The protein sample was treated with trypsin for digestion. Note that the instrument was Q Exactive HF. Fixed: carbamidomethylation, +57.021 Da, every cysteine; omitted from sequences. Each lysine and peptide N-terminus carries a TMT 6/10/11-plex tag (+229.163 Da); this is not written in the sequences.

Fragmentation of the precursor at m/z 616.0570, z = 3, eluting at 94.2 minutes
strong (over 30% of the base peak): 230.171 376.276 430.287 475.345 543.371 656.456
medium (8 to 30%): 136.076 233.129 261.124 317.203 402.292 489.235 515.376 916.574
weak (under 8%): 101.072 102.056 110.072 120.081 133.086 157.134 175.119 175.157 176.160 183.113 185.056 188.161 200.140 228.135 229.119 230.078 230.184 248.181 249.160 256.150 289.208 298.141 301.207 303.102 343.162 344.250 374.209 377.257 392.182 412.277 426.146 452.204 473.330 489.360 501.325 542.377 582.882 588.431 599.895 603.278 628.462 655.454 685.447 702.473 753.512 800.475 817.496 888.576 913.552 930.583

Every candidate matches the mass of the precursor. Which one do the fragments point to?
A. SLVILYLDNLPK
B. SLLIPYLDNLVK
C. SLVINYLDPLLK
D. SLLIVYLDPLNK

The answer is B. b and y ions matched: 4 for A, 12 for B, 4 for C and 5 for D.

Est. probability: 99%
Marked peaks:
376.28	y1
475.35	y2
588.43	y3
702.47	y4
817.50	y5
930.58	y6
317.20	b1
430.29	b2
543.37	b3
656.46	b4
753.51	b5
916.57	b6
685.45	y4-NH3
800.48	y5-NH3
913.55	y6-NH3
412.28	b2-H2O
289.21	a1
402.29	a2
515.38	a3
628.46	a4
888.58	a6
200.14	int(NL-CO)
228.14	int(NL)
229.12	int(LD)
230.08	int(DN)
233.13	int(PY-CO)
261.12	int(PY)
343.16	int(LDN)
374.21	int(IPY)
392.18	int(YLD)
489.24	int(PYLD)
603.28	int(PYLDN)
136.08	Imm-Y
230.17	intact tag